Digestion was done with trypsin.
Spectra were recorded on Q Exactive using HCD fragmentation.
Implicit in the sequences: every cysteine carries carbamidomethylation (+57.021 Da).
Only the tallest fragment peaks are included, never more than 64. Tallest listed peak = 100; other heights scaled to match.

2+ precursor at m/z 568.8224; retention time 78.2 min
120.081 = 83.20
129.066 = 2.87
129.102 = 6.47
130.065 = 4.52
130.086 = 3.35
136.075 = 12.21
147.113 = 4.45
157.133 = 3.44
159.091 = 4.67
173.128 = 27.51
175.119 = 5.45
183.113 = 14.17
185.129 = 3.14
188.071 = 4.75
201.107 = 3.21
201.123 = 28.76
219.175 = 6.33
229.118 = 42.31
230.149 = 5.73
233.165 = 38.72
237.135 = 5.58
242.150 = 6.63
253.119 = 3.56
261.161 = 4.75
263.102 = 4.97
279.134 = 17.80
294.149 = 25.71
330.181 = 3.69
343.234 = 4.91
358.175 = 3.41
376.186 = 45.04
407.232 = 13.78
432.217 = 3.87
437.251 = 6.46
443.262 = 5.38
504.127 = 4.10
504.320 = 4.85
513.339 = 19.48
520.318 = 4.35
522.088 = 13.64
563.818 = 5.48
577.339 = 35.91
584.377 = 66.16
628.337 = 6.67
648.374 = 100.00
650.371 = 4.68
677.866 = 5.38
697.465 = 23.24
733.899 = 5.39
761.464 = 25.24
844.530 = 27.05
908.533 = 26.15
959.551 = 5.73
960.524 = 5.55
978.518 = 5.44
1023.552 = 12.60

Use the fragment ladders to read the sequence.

The precursor has m/z 568.8224 and charge 2+, which gives a neutral mass of 1135.630 Da.

Reading the y ions from the C-terminus, with water plus a proton (19.018) as the start:
y1 147.113: +128.095 = K
y2 294.149: +147.036 = M(+15.99)
y3 407.232: +113.083 = L/I
y4 520.318: +113.086 = L/I
y5 577.339: +57.021 = G
y6 648.374: +71.035 = A
y7 761.464: +113.090 = L/I
y8 908.533: +147.069 = F
y9 1023.552: +115.019 = D
MH+ minus the last y ion: 113.09 = L/I

b series, read from the N-terminus, starting from a proton (1.007):
b2 229.118: +228.111 = a gap (could be D + L/I, or E + V, or M + P, in either order)
b3 376.186: +147.068 = F

The matched peptide reads LDFIAGLLM[+15.9949]K and has a calculated mass of 1135.631 Da. The steps do not tell L from I, so the letters chosen there are not shown by the ladders.

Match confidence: 0.99
Annotated peaks: 648.374: y_6+, 120.081: immonium F, 584.377: y_6-CH4SO+, 376.186: b_3+, 229.118: b_2+, 233.165: int(FI-CO), 577.339: y_5+, 201.123: a_2+, 844.530: y_8-CH4SO+, 908.533: y_8+, 294.149: y_2+, 761.464: y_7+, 697.465: y_7-CH4SO+, 513.339: y_5-CH4SO+, 407.232: y_3+, 1023.552: y_9+, 242.150: int(IAG), 129.102: y_1-H2O+, 959.551: y_9-CH4SO+, 230.149: y_2-CH4SO+, 263.102: int(DF), 343.234: y_3-CH4SO+, 261.161: int(FI), 147.113: y_1+, 520.318: y_4+, 157.133: int(IA-CO), 358.175: b_3-H2O+, 130.086: y_1-NH3+, 185.129: int(IA), 129.066: int(AG)